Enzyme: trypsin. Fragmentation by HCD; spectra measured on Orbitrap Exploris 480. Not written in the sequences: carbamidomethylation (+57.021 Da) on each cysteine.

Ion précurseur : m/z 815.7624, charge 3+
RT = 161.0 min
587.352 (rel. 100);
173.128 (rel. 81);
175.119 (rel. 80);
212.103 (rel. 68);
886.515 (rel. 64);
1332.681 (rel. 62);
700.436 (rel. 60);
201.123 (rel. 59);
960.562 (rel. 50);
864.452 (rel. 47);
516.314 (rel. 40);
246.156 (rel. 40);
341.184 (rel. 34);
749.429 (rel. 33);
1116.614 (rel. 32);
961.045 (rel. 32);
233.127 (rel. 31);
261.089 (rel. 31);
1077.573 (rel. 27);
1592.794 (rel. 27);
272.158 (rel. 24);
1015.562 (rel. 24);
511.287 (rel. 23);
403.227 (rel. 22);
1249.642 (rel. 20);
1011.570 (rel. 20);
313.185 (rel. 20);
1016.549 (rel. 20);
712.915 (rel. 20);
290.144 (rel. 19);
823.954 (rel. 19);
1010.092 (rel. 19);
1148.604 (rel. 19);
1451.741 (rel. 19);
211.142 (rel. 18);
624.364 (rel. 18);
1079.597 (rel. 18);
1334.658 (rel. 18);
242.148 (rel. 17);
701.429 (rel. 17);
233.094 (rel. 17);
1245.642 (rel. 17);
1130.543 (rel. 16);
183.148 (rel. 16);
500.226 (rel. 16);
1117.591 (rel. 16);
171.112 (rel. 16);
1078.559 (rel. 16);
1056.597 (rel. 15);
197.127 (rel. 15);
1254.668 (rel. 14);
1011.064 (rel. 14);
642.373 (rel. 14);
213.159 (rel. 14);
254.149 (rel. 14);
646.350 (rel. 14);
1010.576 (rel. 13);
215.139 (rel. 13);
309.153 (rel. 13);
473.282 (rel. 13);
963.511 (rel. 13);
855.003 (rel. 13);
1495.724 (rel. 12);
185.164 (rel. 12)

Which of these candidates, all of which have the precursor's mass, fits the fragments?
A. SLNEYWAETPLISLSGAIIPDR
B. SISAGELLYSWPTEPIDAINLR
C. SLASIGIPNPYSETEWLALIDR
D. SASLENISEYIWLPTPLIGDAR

Answer: C, SLASIGIPNPYSETEWLALIDR.

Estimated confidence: firm, 99%
Fragment ions:
y1+ 175.119
y2+ 290.144
y3+ 403.227
y4+ 516.314
y5+ 587.352
y6+ 700.436
y7+ 886.515
y8+ 1015.562
y9+ 1116.614
y10+ 1245.642
y11+ 1332.681
y12+ 1495.724
y13+ 1592.794
b2+ 201.123
b3+ 272.158
b7+ 642.373
y19-H2O++ 1078.559
b3-H2O+ 254.149
b4-H2O+ 341.184
b6-H2O+ 511.287
b7-H2O+ 624.364
a2+ 173.128
internal IP-CO 183.148
internal IP 211.142
internal PN 212.103
internal PNP 309.153
Likely co-fragmented peptide: VAAETLCNTGLVVLAGEITTTANVDYIQVAR (4+, m/z 816.43): b2+ 171.112, b3+ 242.148, y2+ 246.156, y4+ 473.282, y6+ 749.429, y7+ 864.452, y9+ 1077.573, b11+ 1130.543, y10+ 1148.604, y13+ 1451.741